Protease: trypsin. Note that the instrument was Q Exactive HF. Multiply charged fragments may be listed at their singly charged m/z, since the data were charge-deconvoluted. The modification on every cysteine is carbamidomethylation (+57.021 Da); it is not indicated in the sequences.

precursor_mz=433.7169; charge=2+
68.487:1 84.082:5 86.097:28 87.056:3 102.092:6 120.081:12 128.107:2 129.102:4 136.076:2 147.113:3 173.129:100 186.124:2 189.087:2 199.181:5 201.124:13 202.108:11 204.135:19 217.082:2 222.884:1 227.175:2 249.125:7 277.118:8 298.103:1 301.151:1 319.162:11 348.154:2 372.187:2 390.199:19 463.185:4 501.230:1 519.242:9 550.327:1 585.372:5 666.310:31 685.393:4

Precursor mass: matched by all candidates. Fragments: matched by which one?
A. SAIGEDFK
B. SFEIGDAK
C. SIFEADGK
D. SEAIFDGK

Candidate C, SIFEADGK.

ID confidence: 99%
Assignments: 147.113 (y1 +K) | 204.135 (y2 +G) | 319.162 (y3 +D) | 390.199 (y4 +A) | 519.242 (y5 +E) | 666.310 (y6 +F) | 201.124 (b2 +SI) | 129.102 (y1-H2O) | 186.124 (y2-H2O) | 301.151 (y3-H2O) | 372.187 (y4-H2O) | 501.230 (y5-H2O) | 173.129 (a2) | 249.125 (int. FE-CO) | 277.118 (int. FE) | 348.154 (int. FEA) | 463.185 (int. FEAD) | 84.082 (imm K-NH3) | 86.097 (imm L/I) | 120.081 (imm F)